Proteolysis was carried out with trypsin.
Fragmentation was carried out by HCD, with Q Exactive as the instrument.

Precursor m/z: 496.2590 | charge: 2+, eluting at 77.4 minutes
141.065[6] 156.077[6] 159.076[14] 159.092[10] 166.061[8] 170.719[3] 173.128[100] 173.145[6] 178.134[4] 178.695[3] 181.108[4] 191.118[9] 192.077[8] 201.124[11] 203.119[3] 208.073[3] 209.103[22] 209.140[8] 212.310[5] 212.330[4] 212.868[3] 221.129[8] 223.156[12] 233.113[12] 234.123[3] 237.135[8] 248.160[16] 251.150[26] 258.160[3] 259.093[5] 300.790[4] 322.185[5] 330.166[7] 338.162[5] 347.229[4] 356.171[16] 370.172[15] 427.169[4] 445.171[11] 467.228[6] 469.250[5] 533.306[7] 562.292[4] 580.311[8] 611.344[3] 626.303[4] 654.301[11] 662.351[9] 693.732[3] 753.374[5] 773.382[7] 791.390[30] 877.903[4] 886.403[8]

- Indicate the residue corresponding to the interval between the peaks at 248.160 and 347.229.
  Between the peaks lies a gap of 99.069, matching valine (V), for which the residue mass is 99.068.

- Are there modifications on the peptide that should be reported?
  No, none.

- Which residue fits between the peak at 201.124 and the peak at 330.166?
  The residue matching the gap of 129.042 is glutamate (E), residue mass 129.043.

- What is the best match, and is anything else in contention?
  SLEEWVTK (0.99)

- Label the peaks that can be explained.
  159.092 [Imm-W], 173.128 [a2], 201.124 [b2], 248.160 [y2], 330.166 [b3], 347.229 [y3], 445.171 [int(EEW)], 533.306 [y4], 662.351 [y5], 773.382 [y6-H2O], 791.390 [y6]

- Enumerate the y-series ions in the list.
  y2, y3, y4, y5 and y6.

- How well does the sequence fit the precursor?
  The theoretical value, m/z 496.2584, yields a relative error of +1.2 ppm.

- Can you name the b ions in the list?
  b2 and b3.

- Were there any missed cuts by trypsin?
  Count: 0.